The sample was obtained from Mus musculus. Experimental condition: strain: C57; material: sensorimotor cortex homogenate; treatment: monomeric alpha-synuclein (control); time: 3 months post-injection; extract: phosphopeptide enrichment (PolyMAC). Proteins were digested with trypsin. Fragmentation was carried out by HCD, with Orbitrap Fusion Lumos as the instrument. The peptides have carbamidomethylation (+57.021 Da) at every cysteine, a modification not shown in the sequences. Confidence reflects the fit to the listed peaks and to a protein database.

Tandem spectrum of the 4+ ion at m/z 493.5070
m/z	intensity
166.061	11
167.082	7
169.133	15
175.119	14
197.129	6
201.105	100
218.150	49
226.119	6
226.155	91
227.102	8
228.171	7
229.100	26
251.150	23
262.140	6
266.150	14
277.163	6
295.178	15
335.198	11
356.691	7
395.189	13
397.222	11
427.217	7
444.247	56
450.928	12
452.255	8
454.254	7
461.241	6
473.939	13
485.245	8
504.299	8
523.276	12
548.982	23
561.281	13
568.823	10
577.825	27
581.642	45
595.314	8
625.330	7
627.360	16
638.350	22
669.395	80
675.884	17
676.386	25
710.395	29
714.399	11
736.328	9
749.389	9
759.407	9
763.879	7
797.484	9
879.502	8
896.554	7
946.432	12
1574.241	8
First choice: PMPKS(ph)PVEEVKPKPEAK
How sure: 99%
Alternatives: none
Precursor error: +2.1 ppm
From protein: Neurofilament medium polypeptide (Nefm, P08553)
Residues: 606-622
Measured neutral mass: 1969.999 Da
Peptide ends: one end was not made by the enzyme
Order not fixed by the main ion series: P3-K4, P12-K13, P14-E15, A16-K17
Peak annotations:
218.150  y2 +AK
444.247  y4 +PE
669.395  y6 +PK
335.198  y6++
797.484  y7 +K
896.554  y8 +V
577.825  y10++ +EE
627.360  y11++ +V
675.884  y12++ +P
450.928  y12+++
581.642  y15+++ +PKS(ph)
625.330  y16+++ +M
229.100  b2 +PM
454.254  b4 +PK
427.217  y4-NH3
504.299  y9-H2O++
568.823  y10-H2O++
710.395  y13-H3PO4++
523.276  b5-H3PO4
262.140  b5-H3PO4++
201.105  a2
169.133  int PV-CO
197.129  int PV
226.155  int PK
227.102  int PE
228.171  int VK
452.255  int PKPE
676.386  y12++ iso1